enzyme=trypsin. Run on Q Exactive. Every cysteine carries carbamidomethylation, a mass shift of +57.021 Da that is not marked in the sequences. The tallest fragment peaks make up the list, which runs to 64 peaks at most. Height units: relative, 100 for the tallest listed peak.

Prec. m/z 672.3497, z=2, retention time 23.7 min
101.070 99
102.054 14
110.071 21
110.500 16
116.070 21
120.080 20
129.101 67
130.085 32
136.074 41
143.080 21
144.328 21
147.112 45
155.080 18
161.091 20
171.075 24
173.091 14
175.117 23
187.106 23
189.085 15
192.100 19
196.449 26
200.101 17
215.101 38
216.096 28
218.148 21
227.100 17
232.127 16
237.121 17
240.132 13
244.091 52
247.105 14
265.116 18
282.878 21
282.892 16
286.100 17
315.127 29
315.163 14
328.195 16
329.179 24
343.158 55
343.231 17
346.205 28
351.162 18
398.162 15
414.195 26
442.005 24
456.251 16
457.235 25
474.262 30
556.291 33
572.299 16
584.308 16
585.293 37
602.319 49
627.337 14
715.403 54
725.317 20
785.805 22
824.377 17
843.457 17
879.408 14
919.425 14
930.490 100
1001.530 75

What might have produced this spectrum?
VDQASQLQQQAK
Assignment confidence: near certain, 99%

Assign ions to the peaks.
101.070 immonium Q | 129.101 y1-H2O | 130.085 y1-NH3 | 147.112 y1 | 187.106 a2 | 200.101 QA internal | 215.101 b2 | 216.096 SQ internal | 218.148 y2 | 244.091 DQ internal | 315.127 DQA internal | 315.163 a3 | 328.195 y3-H2O | 329.179 y3-NH3 | 343.158 b3 | 346.205 y3 | 414.195 b4 | 456.251 y4-H2O | 457.235 y4-NH3 | 474.262 y4 | 556.291 y10-H2O 2+ | 585.293 y5-NH3 | 602.319 y5 | 715.403 y6 | 843.457 y7 | 930.490 y8 | 1001.530 y9

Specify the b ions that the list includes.
b2, b3 and b4.

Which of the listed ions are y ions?
y1, y2, y3, y4, y5, y6, y7, y8 and y9.

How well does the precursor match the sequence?
The calculated m/z is 672.3493, so the error is +0.6 ppm.

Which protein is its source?
Uveal autoantigen with coiled-coil domains and ankyrin repeats (UACA, A0A671TN14), residues 1151 to 1162.